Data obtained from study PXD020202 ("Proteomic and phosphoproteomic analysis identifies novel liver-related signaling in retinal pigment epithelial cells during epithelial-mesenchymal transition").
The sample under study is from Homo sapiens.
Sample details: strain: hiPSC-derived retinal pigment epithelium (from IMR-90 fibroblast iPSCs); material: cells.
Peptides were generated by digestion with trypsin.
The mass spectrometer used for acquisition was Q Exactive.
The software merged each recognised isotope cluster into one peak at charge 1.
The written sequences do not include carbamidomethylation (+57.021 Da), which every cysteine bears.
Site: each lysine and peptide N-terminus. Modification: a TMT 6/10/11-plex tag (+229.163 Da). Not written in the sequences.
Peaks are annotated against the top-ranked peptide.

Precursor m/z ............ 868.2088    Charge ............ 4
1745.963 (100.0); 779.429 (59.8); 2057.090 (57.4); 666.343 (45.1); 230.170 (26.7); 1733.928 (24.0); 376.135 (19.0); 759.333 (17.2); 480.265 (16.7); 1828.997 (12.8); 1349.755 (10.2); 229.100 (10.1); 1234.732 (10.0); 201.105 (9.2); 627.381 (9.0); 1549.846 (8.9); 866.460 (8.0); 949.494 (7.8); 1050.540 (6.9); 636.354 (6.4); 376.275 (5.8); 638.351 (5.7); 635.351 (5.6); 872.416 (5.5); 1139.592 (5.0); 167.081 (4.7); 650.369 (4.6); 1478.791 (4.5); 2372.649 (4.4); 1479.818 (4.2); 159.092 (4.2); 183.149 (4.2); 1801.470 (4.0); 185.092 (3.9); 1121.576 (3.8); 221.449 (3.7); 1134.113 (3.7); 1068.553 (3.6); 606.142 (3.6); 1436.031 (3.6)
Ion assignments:
y5	635.351
y8 +EIK	1234.732
y11 +AED	1549.846
y13 +PV	1745.963
b2 +SY	480.265
b3 +W	666.343
b4 +L	779.429
b5 +S	866.460
b7 +TT	1068.553
b8 +A	1139.592
y16-CH4SO	2057.090
b6-H2O	949.494
b7-H2O	1050.540
b8-H2O	1121.576
a3	638.351
internal-MP-CO	201.105
internal-MP	229.100
internal-PM(+15.99)M	376.135
imm W	159.092
whole tag	230.170
Candidates, best first:
1. SYWLSTTAPLPM(+15.99)MPVAEDEIKPYISR - low, 50%
2. SYWLSTTAPLPMM(+15.99)PVAEDEIKPYISR - low, 40%
Protein: Collagen alpha-2(IV) chain (COL4A2, P08572) | Neutral mass: 3468.806 Da